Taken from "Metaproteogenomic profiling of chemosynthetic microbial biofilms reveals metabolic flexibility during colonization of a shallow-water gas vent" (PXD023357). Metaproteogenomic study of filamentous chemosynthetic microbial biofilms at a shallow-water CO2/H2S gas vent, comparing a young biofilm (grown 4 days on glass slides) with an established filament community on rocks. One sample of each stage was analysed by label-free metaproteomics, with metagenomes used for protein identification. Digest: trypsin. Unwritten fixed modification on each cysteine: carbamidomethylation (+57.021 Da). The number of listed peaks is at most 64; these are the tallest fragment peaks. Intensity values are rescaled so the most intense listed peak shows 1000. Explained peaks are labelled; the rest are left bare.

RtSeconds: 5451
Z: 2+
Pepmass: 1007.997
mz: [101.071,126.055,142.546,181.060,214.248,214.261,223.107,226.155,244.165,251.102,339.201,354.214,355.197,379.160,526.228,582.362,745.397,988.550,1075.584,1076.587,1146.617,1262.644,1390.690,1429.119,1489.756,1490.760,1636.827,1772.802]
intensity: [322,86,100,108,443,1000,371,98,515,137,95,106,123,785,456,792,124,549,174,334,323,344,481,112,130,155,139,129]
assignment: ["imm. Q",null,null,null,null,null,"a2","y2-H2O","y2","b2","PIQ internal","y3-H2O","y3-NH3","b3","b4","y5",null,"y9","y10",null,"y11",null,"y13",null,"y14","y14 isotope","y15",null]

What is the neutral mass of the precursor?
Take the m/z, subtract 1.00728, multiply what remains by 2, and you get 2013.979 Da.

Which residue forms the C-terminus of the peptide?
K, that is, lysine.

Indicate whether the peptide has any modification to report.
None to report.

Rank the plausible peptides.
* SYQFVEDASPTAHPIQPK (99%)

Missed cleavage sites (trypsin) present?
Missed sites: 0.

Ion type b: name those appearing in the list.
b2, b3 and b4.